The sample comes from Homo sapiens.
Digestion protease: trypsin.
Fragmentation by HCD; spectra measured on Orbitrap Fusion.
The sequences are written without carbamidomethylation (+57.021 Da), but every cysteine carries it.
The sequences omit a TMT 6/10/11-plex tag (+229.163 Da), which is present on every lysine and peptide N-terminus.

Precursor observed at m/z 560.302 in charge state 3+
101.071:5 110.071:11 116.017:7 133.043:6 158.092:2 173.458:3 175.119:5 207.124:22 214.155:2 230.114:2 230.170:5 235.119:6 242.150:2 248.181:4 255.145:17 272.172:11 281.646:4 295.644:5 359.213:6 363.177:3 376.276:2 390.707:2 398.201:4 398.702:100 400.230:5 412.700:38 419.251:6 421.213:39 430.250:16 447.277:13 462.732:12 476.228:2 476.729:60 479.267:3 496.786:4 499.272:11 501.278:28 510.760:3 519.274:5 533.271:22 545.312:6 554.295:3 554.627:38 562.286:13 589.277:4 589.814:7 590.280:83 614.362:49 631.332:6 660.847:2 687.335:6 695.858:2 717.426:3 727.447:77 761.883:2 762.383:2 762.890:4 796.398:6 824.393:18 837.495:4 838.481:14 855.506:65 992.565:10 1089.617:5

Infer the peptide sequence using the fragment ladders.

The precursor has m/z 560.302 and charge 3+, which gives a neutral mass of 1677.884 Da.

In the y series, reading runs from the C-terminus and begins at water plus a proton (19.018):
y1 175.119: +156.101 = R
y2 272.172: +97.053 = P
y3 400.230: +128.058 = Q
y4 501.278: +101.048 = T
y5 614.362: +113.084 = L/I
y6 727.447: +113.085 = L/I
y7 855.506: +128.059 = Q
y8 992.565: +137.059 = H
y9 1089.617: +97.052 = P
From the end of the y ladder to the whole peptide (MH+): 589.27 = a gap, left open

From the N-terminus, the b series, with one proton (1.007) as its origin:
b1 359.213: +358.206 = E with the terminal +229.16
b2 430.250: +71.037 = A
b3 590.280: +160.030 = C(+57.02)
b4 687.335: +97.055 = P
b5 824.393: +137.058 = H

The sequence assigned to this spectrum is EACPHQLLTQPR, and its computed mass is 1677.882 Da. The masses do not tell L from I, so that choice is not read from the ladders.

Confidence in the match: high
Marked peaks:
101.071 imm. Q
110.071 imm. H
133.043 imm. C(cam)
158.092 y1-NH3
175.119 y1
207.124 internal PH-CO
214.155 internal QL-CO
230.114 internal TQ
230.170 intact tag
235.119 internal PH
242.150 internal QL
255.145 y2-NH3
272.172 y2
359.213 b1
363.177 internal PHQ
400.230 y3
412.700 b5 2+
419.251 y7-H2O 2+
430.250 b2
476.729 b6 2+
496.786 y8 2+
501.278 y4
533.271 b7 2+
545.312 y9 2+
554.295 precursor-H2O 3+
554.627 precursor-NH3 3+
562.286 a3
589.814 b8 2+
590.280 b3
614.362 y5
631.332 b9-H2O 2+
660.847 y11 2+
687.335 b4
695.858 b10-NH3 2+
727.447 y6
796.398 a5
824.393 b5
837.495 y7-H2O
838.481 y7-NH3
855.506 y7
992.565 y8
1089.617 y9